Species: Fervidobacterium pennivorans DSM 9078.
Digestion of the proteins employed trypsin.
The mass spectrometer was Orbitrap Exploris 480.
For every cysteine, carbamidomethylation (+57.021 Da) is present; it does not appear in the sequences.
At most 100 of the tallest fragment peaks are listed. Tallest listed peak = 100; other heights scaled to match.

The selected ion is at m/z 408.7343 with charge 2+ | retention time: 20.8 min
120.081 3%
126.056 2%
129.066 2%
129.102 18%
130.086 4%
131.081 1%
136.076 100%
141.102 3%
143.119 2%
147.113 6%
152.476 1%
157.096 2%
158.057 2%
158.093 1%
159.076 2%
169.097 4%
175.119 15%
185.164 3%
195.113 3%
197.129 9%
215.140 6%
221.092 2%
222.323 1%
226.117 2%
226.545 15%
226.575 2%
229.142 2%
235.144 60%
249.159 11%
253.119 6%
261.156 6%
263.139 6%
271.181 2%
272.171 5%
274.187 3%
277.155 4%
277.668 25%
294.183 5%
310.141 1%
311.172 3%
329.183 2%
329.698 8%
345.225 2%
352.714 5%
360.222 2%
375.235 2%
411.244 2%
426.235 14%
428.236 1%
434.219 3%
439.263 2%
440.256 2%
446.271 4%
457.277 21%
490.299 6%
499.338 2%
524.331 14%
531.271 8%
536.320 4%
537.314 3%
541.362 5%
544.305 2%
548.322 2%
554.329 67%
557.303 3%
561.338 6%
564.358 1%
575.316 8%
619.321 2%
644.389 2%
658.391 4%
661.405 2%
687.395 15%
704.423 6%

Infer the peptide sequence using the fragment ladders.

The 2+ precursor ion, m/z 408.7343, has neutral mass 815.454 Da.

y ions read from the C-terminal end; the starting point is water plus a proton (19.018):
y1 147.113: +128.095 = K
y2 261.156: +114.043 = N
y3 360.222: +99.066 = V
y4 457.277: +97.055 = P
y5 554.329: +97.052 = P
From the last y ion to the whole peptide (MH+): 262.13 = a gap, perhaps V + Y

Combined: [gap 262.13]PPVNK. These steps give only the mass of each gap.

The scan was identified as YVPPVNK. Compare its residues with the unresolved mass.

262.13: YV, 262.132 by calculation
Calculated mass 815.454 Da; observed 815.454 Da.

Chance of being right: 95%
Peaks accounted for: 136.076 is Imm-Y; 554.329 is y5; 235.144 is a2; 277.668 is y5++; 457.277 is y4; 129.102 is y1-H2O; 197.129 is int. VP; 263.139 is b2; 261.156 is y2; 147.113 is y1; 294.183 is int. VPP; 130.086 is y1-NH3; 195.113 is int. PP; 311.172 is int. PVN; 360.222 is y3; 229.142 is y4++; 439.263 is y4-H2O